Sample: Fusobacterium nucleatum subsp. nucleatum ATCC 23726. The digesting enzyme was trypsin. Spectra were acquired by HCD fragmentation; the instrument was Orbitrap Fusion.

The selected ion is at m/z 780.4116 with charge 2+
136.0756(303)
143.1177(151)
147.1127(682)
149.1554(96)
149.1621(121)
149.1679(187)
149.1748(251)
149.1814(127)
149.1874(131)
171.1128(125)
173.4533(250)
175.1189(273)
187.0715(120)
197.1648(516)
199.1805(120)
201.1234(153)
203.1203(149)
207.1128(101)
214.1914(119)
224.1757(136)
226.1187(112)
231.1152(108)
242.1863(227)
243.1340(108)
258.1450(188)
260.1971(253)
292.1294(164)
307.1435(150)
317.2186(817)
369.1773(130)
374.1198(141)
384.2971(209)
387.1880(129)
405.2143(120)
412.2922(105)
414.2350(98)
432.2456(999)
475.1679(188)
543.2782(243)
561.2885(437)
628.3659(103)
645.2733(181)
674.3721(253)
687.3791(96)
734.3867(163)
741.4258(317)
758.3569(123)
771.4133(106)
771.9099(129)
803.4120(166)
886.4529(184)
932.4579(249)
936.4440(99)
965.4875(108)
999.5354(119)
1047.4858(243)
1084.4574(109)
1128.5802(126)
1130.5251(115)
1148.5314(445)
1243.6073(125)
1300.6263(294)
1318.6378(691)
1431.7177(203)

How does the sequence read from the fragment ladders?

From precursor m/z 780.4116 and charge 2+, the neutral mass comes to 1558.809 Da.

Take water plus a proton (19.018) as the start and read the y series from the C-terminus:
y1 147.1127: +128.0949 = K
y2 260.1971: +113.0844 = L/I
y3 317.2186: +57.0215 = G
y4 432.2456: +115.0270 = possibly D
y5 561.2885: +129.0429 = E
y6 674.3721: +113.0836 = L/I
y7 803.4120: +129.0399 = E
y8 932.4579: +129.0459 = E
y9 1047.4858: +115.0279 = D
y10 1148.5314: +101.0456 = T
y12 1318.6378: +170.1064 = tentatively A + V, or G + L/I, order unknown
y13 1431.7177: +113.0799 = L/I
Final y -> MH+: 128.10 = K

b series, read from the N-terminus, starting from a proton (1.007):
b2 242.1863: +241.1790 = tentatively K + L/I, order unknown
b4 412.2922: +170.1059 = tentatively A + V, or G + L/I, order unknown
b6 628.3659: +216.0737 = tentatively D + T, or E + S, order unknown
b8 886.4529: +258.0870 = possibly E + E
b9 999.5354: +113.0825 = L/I
b10 1128.5802: +129.0448 = E
b11 1243.6073: +115.0271 = possibly D
b12 1300.6263: +57.0190 = G
Mass difference, last b ion to MH+ minus H2O: 241.18 = tentatively K + L/I, order unknown

Combined: KL[170.1059]TDEELE[115.0271]GLK. These steps give only the mass of each gap. Leu and Ile weigh the same, so both are written L.

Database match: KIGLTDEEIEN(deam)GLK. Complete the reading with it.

170.1059: GL, 170.106 by calculation
115.0271: N(deam), 115.027 by calculation
Peptide mass: 1558.809 Da (calculated).

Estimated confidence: near certain, 99%
Identified fragments: {"432.2456": "y4", "317.2186": "y3", "1318.6378": "y12", "147.1127": "y1", "1148.5314": "y10", "561.2885": "y5", "1300.6263": "b12", "260.1971": "y2", "674.3721": "y6", "932.4579": "y8", "1047.4858": "y9", "543.2782": "y5-H2O", "242.1863": "b2", "384.2971": "a4", "1431.7177": "y13", "475.1679": "internal-TDEE", "886.4529": "b8", "803.4120": "y7", "143.1177": "internal-IG-CO", "374.1198": "internal-DEE", "224.1757": "b2-H2O", "387.1880": "internal-GLTD", "771.9099": "prec-H2O^2 13C", "1128.5802": "b10", "171.1128": "internal-IG", "1243.6073": "b11", "214.1914": "a2", "999.5354": "b9", "1130.5251": "y10-H2O", "243.1340": "internal-EI", "771.4133": "prec-H2O^2", "412.2922": "b4", "628.3659": "b6", "414.2350": "y4-H2O"}